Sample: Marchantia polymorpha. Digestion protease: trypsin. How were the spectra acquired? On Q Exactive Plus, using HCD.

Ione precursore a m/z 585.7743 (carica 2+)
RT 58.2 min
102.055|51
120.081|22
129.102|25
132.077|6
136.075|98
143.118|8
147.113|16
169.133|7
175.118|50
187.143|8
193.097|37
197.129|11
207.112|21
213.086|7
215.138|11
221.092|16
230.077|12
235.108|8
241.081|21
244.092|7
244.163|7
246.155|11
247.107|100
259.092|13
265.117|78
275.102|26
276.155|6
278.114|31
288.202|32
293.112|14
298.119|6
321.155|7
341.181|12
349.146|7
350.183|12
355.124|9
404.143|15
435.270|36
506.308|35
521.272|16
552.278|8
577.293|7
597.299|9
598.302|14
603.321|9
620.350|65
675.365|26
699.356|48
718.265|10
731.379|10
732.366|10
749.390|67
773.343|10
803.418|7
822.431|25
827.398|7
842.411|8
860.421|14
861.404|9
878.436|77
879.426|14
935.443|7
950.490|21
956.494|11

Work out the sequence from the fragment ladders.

The 2+ precursor ion, m/z 585.7743, has neutral mass 1169.534 Da.

From the C-terminus, the y series, with water plus one proton (19.018) as its origin:
y1 175.118: +156.100 = R
y2 288.202: +113.084 = L/I
y3 435.270: +147.068 = F
y4 506.308: +71.038 = A
y5 620.350: +114.042 = N
y6 749.390: +129.040 = E
y7 878.436: +129.046 = E
Difference between MH+ and the last y ion: 292.11 = a gap that could be E + Y

Reading, N- to C-terminus: {292.11}EENAFLR (unresolved stretches are given as masses). L stands for leucine or isoleucine, which have the same mass.

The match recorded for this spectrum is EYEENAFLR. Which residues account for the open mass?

EY weighs 292.106, for the gap of 292.11.
Total: 1169.535 Da calculated, 1169.534 Da from the precursor.

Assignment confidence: 99%
Assigned peaks:
mz,ion
102.055,a1
120.081,immonium F
136.075,immonium Y
175.118,y1
241.081,internal EE-H2O
244.092,internal EN
259.092,internal EE
265.117,a2
275.102,b2-H2O
288.202,y2
293.112,b2
404.143,b3-H2O
435.270,y3
506.308,y4
603.321,y5-NH3
620.350,y5
718.265,b6-H2O
731.379,y6-H2O
732.366,y6-NH3
749.390,y6
860.421,y7-H2O
861.404,y7-NH3
878.436,y7